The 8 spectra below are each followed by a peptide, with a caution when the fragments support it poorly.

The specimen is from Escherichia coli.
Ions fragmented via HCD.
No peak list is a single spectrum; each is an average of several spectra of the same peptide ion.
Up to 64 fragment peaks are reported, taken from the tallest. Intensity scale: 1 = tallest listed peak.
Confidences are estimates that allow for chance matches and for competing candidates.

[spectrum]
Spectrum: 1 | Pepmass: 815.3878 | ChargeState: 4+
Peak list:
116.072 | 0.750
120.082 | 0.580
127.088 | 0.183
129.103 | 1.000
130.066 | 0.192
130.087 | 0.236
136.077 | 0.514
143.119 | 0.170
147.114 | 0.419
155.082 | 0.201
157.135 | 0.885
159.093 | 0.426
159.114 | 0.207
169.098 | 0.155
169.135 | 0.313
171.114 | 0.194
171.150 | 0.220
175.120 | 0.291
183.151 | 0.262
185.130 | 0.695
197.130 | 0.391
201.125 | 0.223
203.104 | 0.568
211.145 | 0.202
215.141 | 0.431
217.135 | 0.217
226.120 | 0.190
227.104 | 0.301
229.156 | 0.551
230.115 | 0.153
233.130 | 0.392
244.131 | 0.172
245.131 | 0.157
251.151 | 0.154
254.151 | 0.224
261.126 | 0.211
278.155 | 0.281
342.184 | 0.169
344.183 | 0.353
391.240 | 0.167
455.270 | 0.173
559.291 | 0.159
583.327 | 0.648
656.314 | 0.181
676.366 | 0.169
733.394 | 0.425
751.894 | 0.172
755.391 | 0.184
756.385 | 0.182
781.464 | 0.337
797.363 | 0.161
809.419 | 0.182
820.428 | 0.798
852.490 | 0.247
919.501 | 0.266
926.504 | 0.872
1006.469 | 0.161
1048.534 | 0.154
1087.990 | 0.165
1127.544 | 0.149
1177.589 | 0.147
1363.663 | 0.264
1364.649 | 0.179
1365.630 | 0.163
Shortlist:
1) LASVDQFRDSMDN(deam)SKTVWEEVSGGLDIMK | 90%
Chemical formula: C139H220N36O50S2
Share of listed intensity explained: 40%
Bond coverage: 12 of 28
Ion assignments:
- 120.082: immonium F
- 129.103: y1-H2O+
- 130.087: y1-NH3+
- 147.114: y1+
- 157.135: a2+
- 159.093: immonium W
- 185.130: b2+
- 226.120: int. VSG-H2O
- 244.131: int. VSG
- 254.151: b3-H2O+
- 261.126: y2-NH3+
- 278.155: y2+
- 391.240: y3+
- 676.366: y6+
- 733.394: y7+
- 820.428: y8+
- 919.501: y9+
- 1048.534: y10+
- 1177.589: y11+
- 1363.663: y12+
- 1364.649: y12+ isotope
- 1365.630: b12+

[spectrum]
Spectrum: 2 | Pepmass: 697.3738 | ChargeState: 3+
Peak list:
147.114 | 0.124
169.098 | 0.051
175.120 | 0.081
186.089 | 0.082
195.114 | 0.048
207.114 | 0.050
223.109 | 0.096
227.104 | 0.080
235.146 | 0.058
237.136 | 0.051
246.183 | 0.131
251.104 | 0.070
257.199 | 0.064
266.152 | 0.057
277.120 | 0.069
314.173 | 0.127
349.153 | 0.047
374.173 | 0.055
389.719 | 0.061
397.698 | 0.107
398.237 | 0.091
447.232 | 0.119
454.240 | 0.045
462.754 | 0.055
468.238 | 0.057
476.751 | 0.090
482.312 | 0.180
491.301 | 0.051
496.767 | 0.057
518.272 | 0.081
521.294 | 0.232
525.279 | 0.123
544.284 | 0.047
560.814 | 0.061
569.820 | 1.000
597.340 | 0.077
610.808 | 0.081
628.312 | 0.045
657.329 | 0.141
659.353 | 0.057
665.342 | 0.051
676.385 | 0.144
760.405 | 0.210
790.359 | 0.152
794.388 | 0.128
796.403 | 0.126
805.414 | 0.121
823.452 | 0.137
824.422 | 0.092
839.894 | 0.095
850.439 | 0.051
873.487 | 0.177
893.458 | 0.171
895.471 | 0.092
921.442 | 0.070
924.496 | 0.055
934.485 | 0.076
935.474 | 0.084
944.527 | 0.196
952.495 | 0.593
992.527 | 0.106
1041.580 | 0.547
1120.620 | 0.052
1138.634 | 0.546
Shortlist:
1) KKAYGQFEPPALYDHVVK | 99%
Chemical formula: C99H148N24O26
Share of listed intensity explained: 71%
Bond coverage: 13 of 17
Ion assignments:
- 147.114: y1+
- 169.098: int. PA
- 186.089: int. GQ
- 195.114: int. PP
- 227.104: int. EP
- 237.136: int. HV
- 246.183: y2+
- 257.199: b2+
- 266.152: b5-NH3++
- 277.120: int. FE
- 349.153: int. YGQ
- 374.173: int. FEP
- 468.238: b8-NH3++
- 476.751: b8++
- 482.312: y4+
- 491.301: b4+
- 521.294: y9++
- 525.279: b9++
- 560.814: y10-H2O++
- 569.820: y10++
- 597.340: y5+
- 657.329: int. PPALYD
- 659.353: b6-NH3+
- 676.385: b6+
- 760.405: y6+
- 796.403: b14-NH3++
- 823.452: b7+
- 873.487: y7+
- 924.496: a8+
- 934.485: b8-H2O+
- 935.474: b8-NH3+
- 944.527: y8+
- 952.495: b8+
- 1041.580: y9+
- 1120.620: y10-H2O+
- 1138.634: y10+

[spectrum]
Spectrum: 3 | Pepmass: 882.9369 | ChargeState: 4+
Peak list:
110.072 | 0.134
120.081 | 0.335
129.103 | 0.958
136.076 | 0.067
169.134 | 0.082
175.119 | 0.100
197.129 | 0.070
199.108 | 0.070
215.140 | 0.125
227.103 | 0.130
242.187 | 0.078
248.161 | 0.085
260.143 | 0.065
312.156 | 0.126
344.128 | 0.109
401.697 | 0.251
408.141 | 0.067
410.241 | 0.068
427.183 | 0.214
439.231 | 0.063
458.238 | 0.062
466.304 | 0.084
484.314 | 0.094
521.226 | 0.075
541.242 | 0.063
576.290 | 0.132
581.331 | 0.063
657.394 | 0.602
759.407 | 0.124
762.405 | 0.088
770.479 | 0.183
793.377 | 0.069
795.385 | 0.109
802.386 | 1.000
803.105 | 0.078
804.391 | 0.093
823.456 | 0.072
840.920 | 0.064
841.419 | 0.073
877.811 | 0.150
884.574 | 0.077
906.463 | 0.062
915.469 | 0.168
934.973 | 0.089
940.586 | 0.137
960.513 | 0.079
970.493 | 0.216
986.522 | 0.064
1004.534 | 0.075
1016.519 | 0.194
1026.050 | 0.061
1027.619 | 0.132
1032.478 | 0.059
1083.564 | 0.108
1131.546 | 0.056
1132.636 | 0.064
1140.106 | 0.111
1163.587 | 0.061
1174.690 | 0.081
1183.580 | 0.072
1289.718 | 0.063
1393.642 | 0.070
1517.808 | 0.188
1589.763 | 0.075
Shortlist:
1) KMPEWQVYDGLHTLLGAPVDDFTLPEHYTR | 90%
Chemical formula: C162H238N40O47S
Share of listed intensity explained: 45%
Bond coverage: 13 of 29
Ion assignments:
- 110.072: immonium H
- 120.081: immonium F
- 136.076: immonium Y
- 175.119: y1+
- 260.143: b2+
- 312.156: int. PVD
- 401.697: y6++
- 427.183: int. PVDD
- 439.231: y3+
- 458.238: y7++
- 541.242: int. PEWQ
- 576.290: y4+
- 793.377: b13++
- 795.385: y13++
- 802.386: y6+
- 840.920: b14-H2O++
- 841.419: b14-H2O++ isotope
- 906.463: b15++
- 915.469: y7+
- 934.973: b16++
- 970.493: b17++
- 1016.519: y8+
- 1163.587: y9+
- 1183.580: b21++
- 1393.642: y11+
- 1589.763: y13+

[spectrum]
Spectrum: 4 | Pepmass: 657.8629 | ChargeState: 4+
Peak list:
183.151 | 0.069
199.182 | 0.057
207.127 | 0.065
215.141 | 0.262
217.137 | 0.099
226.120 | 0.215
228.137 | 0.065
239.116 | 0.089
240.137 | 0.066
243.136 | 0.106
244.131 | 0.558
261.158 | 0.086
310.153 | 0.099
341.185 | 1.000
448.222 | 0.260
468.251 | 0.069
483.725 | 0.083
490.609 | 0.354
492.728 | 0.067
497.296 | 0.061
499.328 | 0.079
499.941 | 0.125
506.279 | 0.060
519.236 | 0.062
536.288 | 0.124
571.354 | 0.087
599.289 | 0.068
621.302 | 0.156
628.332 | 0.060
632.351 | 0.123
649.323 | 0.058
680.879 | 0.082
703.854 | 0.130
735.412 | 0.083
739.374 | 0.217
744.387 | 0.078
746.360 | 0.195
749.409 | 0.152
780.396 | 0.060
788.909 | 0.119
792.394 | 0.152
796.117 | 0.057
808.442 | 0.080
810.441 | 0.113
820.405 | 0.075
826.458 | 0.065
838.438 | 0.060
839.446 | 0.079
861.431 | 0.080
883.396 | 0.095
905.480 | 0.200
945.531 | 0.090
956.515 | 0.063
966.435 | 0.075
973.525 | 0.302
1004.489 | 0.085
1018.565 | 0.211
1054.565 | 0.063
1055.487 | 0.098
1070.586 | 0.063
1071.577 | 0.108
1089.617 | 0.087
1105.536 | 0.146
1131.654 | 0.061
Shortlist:
1) LEKWQTHLINPHIILSKEPQGF | 90%
Chemical formula: C123H190N32O32
Share of listed intensity explained: 21%
Bond coverage: 8 of 21
Ion assignments:
- 215.141: a2+
- 243.136: b2+
- 448.222: y4+
- 499.941: b12+++
- 632.351: b10++
- 680.879: b11++
- 749.409: b12++
- 792.394: y7+
- 796.117: y20+++
- 905.480: y8+
- 1018.565: y9+
- 1131.654: y10+

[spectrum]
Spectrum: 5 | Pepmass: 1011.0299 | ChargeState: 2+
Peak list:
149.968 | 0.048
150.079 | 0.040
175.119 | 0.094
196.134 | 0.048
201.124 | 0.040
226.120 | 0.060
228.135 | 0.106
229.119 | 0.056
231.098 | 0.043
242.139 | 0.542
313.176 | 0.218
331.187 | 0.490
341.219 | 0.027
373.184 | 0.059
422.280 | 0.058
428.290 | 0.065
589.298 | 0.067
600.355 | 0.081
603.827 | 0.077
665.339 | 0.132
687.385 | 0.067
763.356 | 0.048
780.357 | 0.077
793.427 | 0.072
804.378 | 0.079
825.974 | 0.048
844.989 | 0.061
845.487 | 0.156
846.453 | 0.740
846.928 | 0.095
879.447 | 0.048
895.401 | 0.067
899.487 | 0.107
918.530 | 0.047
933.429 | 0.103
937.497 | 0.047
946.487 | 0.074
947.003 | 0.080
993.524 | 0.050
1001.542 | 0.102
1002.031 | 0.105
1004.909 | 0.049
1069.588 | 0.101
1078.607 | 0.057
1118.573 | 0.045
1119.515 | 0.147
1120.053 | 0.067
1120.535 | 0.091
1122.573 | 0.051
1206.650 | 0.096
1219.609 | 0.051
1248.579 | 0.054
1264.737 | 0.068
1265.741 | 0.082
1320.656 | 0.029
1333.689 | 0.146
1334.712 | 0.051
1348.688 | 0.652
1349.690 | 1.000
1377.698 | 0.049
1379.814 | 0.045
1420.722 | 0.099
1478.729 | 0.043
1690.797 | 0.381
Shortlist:
1) KPQFVSPGQMGN(deam)IVDKFK | 60%
Ion assignments:
- 422.280: y3+
- 600.355: b5+
- 687.385: b6+
- 846.453: y7-H2O+
- 947.003: y17++
- 1002.031: parent-H2O++
- 1219.609: y11-H2O+
- 1334.712: y12+

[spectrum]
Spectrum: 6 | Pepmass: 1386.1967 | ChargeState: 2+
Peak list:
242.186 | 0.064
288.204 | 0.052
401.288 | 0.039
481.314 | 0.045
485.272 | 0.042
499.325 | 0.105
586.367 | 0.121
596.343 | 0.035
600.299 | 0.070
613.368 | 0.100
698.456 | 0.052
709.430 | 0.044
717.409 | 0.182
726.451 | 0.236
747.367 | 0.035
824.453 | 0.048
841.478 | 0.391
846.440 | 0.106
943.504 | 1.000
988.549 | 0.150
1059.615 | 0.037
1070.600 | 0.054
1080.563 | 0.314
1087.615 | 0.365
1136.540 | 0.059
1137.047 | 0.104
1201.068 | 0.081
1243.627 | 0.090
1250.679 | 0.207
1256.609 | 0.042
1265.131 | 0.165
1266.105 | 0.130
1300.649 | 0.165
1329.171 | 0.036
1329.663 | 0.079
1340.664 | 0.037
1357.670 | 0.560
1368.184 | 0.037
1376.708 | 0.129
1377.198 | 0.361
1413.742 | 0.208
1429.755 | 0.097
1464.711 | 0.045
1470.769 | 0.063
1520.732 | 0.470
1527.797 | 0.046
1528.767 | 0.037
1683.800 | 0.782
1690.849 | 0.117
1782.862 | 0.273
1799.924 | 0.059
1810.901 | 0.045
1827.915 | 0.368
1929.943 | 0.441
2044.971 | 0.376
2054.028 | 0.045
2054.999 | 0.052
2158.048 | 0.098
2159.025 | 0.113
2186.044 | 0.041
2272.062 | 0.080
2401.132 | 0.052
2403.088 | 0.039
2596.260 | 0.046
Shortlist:
1) LKKEN(deam)IDFVYYGGYHPEMGQILR | 98%
Chemical formula: C128H191N31O36S
Share of listed intensity explained: 62%
Bond coverage: 18 of 22
Ion assignments:
- 242.186: b2+
- 288.204: y2+
- 401.288: y3+
- 481.314: b4-H2O+
- 499.325: b4+
- 586.367: y5+
- 596.343: b5-H2O+
- 709.430: b6-H2O+
- 717.409: y6+
- 824.453: b7-H2O+
- 943.504: y8+
- 1080.563: y9+
- 1137.047: y19++
- 1243.627: y10+
- 1256.609: y21-H2O++
- 1300.649: y11+
- 1329.663: y22++
- 1357.670: y12+
- 1377.198: parent-H2O++
- 1520.732: y13+
- 1528.767: b13+
- 1683.800: y14+
- 1782.862: y15+
- 1929.943: y16+
- 2044.971: y17+
- 2054.999: b17+
- 2158.048: y18+
- 2159.025: y18+ isotope
- 2186.044: b18+

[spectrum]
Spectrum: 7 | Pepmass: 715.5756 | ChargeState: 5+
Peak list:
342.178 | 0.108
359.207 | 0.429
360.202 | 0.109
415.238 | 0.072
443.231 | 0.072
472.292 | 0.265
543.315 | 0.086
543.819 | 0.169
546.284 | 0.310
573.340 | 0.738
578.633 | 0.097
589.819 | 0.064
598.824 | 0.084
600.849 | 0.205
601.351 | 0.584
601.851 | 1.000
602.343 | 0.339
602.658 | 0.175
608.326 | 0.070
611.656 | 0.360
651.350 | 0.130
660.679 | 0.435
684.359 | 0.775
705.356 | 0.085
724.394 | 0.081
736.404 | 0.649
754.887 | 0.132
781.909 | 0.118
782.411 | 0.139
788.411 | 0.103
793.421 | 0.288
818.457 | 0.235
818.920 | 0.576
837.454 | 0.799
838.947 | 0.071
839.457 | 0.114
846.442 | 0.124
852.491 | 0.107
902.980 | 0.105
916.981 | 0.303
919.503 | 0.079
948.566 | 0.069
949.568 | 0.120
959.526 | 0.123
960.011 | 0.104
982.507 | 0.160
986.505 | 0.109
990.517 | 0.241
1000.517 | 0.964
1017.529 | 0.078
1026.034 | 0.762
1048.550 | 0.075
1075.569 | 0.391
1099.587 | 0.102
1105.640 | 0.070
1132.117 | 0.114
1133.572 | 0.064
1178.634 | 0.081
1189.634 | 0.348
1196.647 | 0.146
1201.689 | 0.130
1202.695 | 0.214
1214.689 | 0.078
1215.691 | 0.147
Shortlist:
1) KTTGDKQAFHSAHVQPVFAVLDPVYTYTLPSR | 99%
Chemical formula: C164H249N43O47
Share of listed intensity explained: 65%
Bond coverage: 17 of 31
Ion assignments:
- 342.178: y3-NH3+
- 359.207: y3+
- 415.238: int. PVFA
- 443.231: int. DKQA
- 472.292: y4+
- 546.284: b15+++
- 573.340: y5+
- 578.633: b16+++
- 589.819: y10-H2O++
- 598.824: y10++
- 611.656: b17+++
- 660.679: b18+++
- 684.359: b19+++
- 705.356: b13++
- 736.404: y6+
- 754.887: b14++
- 793.421: b22+++
- 818.920: b15++
- 837.454: y7+
- 916.981: b17++
- 982.507: y8-H2O+
- 990.517: b18++
- 1000.517: y8+
- 1017.529: b19-NH3++
- 1026.034: b19++
- 1075.569: b20++
- 1099.587: y9+
- 1132.117: b21++
- 1178.634: y10-H2O+
- 1189.634: b22++
- 1196.647: y10+

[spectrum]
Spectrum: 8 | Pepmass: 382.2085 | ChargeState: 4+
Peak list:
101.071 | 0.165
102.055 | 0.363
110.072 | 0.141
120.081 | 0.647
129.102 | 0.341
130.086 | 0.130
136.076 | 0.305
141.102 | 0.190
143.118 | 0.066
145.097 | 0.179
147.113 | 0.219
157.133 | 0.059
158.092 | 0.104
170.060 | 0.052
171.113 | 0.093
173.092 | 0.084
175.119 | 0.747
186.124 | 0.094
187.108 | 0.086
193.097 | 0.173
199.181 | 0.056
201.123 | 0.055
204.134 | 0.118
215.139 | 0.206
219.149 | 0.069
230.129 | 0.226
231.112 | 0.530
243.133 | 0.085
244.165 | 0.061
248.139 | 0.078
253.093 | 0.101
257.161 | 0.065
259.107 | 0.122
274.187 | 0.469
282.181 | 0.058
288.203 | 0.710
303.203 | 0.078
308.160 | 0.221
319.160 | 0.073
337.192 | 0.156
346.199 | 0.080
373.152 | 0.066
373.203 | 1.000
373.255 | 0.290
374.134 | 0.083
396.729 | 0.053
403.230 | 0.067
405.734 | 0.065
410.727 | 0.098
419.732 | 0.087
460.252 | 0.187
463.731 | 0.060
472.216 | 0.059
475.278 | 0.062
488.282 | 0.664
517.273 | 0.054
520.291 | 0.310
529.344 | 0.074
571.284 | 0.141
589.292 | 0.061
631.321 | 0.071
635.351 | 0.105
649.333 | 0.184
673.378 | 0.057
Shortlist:
1) LGGKHPTFVEGDIR | 99%
Chemical formula: C68H108N20O20
Share of listed intensity explained: 33%
Bond coverage: 9 of 13
Ion assignments:
- 102.055: immonium E
- 110.072: immonium H
- 120.081: immonium F
- 143.118: a2+
- 158.092: y1-NH3+
- 171.113: b2+
- 175.119: y1+
- 288.203: y2+
- 337.192: b7-H2O++
- 346.199: b7++
- 403.230: y3+
- 410.727: b8-H2O++
- 419.732: b8++
- 460.252: y4+
- 475.278: b5-H2O+
- 517.273: y9++
- 571.284: y5-H2O+
- 589.292: y5+
- 673.378: b7-H2O+